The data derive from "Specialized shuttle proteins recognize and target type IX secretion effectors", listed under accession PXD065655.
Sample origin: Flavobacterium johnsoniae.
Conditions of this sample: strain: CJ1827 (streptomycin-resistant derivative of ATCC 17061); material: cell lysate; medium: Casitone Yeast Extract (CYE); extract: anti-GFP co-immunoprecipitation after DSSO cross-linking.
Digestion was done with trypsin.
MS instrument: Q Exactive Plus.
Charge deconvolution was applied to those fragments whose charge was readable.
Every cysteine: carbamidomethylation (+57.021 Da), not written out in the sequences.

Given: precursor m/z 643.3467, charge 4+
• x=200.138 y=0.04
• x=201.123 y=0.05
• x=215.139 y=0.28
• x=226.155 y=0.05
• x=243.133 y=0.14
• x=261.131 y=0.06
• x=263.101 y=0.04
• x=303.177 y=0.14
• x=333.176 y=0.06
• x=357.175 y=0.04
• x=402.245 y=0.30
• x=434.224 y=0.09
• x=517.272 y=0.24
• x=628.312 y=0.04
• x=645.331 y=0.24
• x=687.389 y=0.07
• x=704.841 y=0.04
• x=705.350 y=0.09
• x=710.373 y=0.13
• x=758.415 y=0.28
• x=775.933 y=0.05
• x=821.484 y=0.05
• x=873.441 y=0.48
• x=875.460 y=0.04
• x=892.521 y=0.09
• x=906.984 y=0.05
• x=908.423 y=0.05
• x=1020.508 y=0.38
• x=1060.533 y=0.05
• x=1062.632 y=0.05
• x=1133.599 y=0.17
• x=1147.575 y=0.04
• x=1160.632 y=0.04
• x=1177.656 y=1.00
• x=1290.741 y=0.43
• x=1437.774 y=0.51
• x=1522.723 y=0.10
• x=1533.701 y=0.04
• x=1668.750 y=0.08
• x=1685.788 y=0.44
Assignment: KPKPEQLAGIDIM[Oxidation]IFDLQDVGAR
Reliability: 0.99
Modified residues: oxidation on M13 | Chemical formula: C114H188N30O35S | Theoretical neutral mass: 2569.3574 Da | Bond coverage: 15 of 22 | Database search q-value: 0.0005 | Species: Flavobacterium johnsoniae | Observed mass: 2569.358 Da | Order not fixed by the main ion series: K1-P2, K3-P4, E5-L7, G9-I10, G21-R23
Identified fragments: b2 at 226.155 | int. FD at 263.101 | y3 at 303.177 | int. DLQ at 357.175 | y4 at 402.245 | y5 at 517.272 | y6 at 645.331 | y7 at 758.415 | b14++ at 775.933 | b7 at 821.484 | y8 at 873.441 | b8 at 892.521 | b16++ at 906.984 | y9 at 1020.508 | y19++ at 1060.533 | b10 at 1062.632 | y10 at 1133.599 | b11-NH3 at 1160.632 | b11 at 1177.656 | b12 at 1290.741 | b13 at 1437.774